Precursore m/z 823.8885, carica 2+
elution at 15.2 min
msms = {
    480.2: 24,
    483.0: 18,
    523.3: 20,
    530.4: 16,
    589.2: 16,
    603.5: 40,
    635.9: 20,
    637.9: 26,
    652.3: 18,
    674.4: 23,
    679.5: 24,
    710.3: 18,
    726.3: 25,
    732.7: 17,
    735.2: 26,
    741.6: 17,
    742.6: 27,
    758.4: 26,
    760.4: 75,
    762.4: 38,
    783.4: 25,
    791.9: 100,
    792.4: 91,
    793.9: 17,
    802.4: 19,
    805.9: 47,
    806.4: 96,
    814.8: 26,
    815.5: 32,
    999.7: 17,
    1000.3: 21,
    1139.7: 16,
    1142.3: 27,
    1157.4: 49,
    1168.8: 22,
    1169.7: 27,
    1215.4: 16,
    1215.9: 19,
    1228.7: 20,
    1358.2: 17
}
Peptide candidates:
- AAM(ox)EAGTSHTAVANATK (prob. 0.90)
Mods: oxidation on M3
Chemical formula: C66H111N21O26S
Monoisotopic mass: 1645.7730 Da
Matched intensity: 21%
Cleavages seen: 7 of 16
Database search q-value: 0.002
Protein: HAD-like domain-containing protein (AB1Y20_014827, A0AB34JVD6)
Measured neutral mass: 1645.762 Da
Residues whose order the peaks leave open: A1-M3, G6-T7, H9-T10, V12-K17
Labelled peaks:
- 603.5: y(6)
- 674.4: y(7)
- 679.5: y(14)^2+
- 735.2: b(8)
- 758.4: y(8)-17
- 814.8: p-18^2+
- 999.7: y(10)
- 1157.4: y(12)
- 1228.7: y(13)

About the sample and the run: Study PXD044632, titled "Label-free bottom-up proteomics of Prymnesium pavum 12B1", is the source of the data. The sample comes from Prymnesium parvum. Sample conditions: strain: 12B1; material: lyophilized cell pellet; extract: tryptic peptides (urea/SDS lysate). The protease used was trypsin. Acquisition: CID on Orbitrap Fusion. MS2 resolution: low (0.5 m/z tolerance).